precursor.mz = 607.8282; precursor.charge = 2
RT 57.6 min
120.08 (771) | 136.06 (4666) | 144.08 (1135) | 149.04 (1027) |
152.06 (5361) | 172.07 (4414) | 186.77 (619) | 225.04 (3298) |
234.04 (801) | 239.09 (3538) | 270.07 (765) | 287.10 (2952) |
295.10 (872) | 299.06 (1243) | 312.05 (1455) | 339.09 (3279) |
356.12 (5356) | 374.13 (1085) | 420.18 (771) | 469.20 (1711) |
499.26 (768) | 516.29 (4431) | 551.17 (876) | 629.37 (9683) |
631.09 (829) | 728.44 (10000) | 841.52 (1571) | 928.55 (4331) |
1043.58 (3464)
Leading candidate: [+43.0058]-QDSLVINLNR
Posterior probability: 0.90
Explained intensity: 64% | Backbone bonds with an ion: 6 of 9 | Organism: Homo sapiens | Measured neutral mass: 1213.642 Da | Order taken from the database: N7-R10
Fragment ions:
m/z 516.29: y4
m/z 629.37: y5
m/z 728.44: y6
m/z 841.52: y7
m/z 928.55: y8
m/z 1043.58: y9
m/z 172.07: b1
m/z 287.10: b2
m/z 374.13: b3
m/z 499.26: y4-NH3
m/z 270.07: b2-NH3
m/z 356.12: b3-H2O
m/z 469.20: b4-H2O
m/z 144.08: a1

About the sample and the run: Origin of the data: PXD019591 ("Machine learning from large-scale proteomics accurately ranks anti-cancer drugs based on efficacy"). Source organism: Homo sapiens. Conditions of this sample: material: cancer cell line. Protein cleavage by trypsin. Instrument | Q Exactive Plus.